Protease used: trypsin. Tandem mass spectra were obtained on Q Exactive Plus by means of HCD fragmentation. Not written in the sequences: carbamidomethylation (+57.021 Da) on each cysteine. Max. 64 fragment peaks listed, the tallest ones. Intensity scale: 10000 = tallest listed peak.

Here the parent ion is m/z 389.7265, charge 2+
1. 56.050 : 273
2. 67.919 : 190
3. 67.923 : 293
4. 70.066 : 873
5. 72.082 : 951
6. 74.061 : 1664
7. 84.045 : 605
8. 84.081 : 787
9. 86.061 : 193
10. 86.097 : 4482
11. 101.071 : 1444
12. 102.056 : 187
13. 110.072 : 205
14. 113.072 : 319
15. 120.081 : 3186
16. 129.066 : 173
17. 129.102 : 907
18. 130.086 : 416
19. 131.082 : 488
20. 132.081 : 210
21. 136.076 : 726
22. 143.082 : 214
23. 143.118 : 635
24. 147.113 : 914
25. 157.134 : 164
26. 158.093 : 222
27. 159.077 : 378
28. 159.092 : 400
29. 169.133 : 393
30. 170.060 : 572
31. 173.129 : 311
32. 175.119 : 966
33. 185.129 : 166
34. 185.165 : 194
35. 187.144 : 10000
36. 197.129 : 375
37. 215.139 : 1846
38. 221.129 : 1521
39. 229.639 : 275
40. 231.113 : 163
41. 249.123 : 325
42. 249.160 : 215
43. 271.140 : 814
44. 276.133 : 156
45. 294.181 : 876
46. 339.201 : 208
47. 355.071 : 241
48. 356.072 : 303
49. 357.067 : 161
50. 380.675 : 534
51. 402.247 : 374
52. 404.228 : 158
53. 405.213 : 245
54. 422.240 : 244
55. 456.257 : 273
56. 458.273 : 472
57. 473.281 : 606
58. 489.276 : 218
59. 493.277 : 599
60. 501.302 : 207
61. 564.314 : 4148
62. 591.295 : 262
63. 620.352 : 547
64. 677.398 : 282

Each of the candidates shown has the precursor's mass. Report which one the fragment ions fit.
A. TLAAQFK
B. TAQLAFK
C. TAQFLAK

TLAAQFK, candidate A.

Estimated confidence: confident, 99%
Interpreted peaks: a(2) 187.144; immonium L/I 86.097; y(5) 564.314; immonium F 120.081; b(2) 215.139; a(1) 74.061; immonium Q 101.071; y(1) 147.113; y(1)-H2O 129.102; y(2) 294.181; internal AAQ 271.140; immonium K-NH3 84.081; immonium Q-NH3 84.045; y(4) 493.277; y(1)-NH3 130.086; b(2)-H2O 197.129; y(6) 677.398; y(3)-NH3 405.213; y(3) 422.240; internal AA 143.082; y(6)++ 339.201; internal LA 185.129; internal LA-CO 157.134; y(3)-H2O 404.228; internal QF 276.133